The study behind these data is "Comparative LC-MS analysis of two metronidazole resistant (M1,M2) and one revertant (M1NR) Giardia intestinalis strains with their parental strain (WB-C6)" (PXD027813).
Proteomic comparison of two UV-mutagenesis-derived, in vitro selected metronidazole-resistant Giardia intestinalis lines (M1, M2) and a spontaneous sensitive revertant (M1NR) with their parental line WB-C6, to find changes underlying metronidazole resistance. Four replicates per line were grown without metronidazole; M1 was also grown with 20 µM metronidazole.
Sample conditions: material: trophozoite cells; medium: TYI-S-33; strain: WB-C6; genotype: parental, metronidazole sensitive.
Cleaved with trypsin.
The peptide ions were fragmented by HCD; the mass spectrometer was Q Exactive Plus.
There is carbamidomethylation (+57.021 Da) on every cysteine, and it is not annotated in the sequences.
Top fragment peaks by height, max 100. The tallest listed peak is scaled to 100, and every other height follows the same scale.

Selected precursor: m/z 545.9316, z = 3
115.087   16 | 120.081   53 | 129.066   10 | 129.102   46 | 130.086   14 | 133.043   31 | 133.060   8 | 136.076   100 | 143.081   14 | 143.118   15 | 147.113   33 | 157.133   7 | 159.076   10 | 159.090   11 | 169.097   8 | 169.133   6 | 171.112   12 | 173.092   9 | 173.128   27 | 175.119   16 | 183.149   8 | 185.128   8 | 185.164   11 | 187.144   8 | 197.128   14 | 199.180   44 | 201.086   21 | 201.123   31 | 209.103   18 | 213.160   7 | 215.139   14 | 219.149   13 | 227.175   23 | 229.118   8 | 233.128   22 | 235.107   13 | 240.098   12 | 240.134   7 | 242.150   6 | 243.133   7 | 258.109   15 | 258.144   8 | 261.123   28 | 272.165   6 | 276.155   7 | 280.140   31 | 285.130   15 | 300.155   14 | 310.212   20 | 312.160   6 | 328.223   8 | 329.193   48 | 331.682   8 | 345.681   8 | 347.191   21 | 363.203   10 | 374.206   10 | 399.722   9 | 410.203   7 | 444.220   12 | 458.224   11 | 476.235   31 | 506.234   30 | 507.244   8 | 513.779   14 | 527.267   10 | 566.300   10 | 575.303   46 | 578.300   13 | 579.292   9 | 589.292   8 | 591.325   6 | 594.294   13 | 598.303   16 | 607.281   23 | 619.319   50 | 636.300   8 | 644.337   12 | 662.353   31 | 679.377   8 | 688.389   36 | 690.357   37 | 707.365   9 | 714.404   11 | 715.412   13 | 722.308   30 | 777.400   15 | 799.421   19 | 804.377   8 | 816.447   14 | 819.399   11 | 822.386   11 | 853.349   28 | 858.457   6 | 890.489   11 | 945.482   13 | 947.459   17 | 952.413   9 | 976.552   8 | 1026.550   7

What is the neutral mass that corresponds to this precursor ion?
Evaluating 3 × (m/z − 1.00728) gives 1634.773 Da.

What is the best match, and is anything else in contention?
LLQSNGAVMDYDGPR
P(correct): 99%

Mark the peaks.
imm(Y) = 136.076, y3 = 329.193, a2 = 199.180, y6 = 722.308, y7 = 853.349, y5 = 607.281, b2 = 227.175, y1 = 175.119, y4 = 444.220, y8 = 952.413
Apparently also in the isolation window: AHAPELAEQLVEAEK [z=3] - y1 = 147.113, b2 = 209.103, y2 = 276.155, b3 = 280.140, y3 = 347.191, y4 = 476.235, b5 = 506.234, y5 = 575.303, b6 = 619.319, y6 = 688.389, b7 = 690.357, y7 = 816.447, b8 = 819.399, y8 = 945.482, b9 = 947.459